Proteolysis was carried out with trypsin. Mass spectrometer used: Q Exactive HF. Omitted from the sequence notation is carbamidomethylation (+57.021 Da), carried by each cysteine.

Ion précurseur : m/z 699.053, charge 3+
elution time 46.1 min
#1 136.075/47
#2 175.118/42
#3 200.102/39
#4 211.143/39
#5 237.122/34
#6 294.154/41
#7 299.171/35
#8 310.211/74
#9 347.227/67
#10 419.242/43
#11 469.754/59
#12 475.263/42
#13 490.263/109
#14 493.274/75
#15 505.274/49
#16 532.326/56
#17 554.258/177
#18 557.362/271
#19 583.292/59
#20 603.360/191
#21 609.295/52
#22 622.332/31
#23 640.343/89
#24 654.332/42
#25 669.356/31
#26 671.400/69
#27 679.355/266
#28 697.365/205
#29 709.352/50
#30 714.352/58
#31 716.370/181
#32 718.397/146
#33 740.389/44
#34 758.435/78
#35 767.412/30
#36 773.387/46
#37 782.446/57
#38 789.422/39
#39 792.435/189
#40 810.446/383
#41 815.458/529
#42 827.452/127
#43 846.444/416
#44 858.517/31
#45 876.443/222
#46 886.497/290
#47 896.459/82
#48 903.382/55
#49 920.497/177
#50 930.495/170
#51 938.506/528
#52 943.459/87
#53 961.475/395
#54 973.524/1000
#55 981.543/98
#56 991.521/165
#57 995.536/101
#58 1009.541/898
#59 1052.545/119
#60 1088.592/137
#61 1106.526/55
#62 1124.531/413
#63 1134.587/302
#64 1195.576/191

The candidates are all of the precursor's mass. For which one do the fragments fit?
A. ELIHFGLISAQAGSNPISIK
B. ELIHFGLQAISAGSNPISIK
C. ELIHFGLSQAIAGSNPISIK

B fits best. Matching the b and y ions to the spectrum gives 11 for A, 16 for B and 11 for C.

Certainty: 99%
Peak assignments:
- y10, 973.524
- b9, 1009.541
- y8, 815.458
- b8, 938.506
- b7, 810.446
- y9, 886.497
- y5, 557.362
- b6-H2O, 679.355
- b6, 697.365
- b7-H2O, 792.435
- b8-H2O, 920.497
- b9-H2O, 991.521
- a9, 981.543
- b5, 640.343
- y7, 758.435
- b4, 493.274
- y6, 671.400
- y3, 347.227
- b8++, 469.754
- a7, 782.446
- b9++, 505.274
- b4-H2O, 475.263
- internal QA, 200.102
- internal PI, 211.143
- internal GLQ, 299.171
- b5-H2O, 622.332
- b13++, 669.356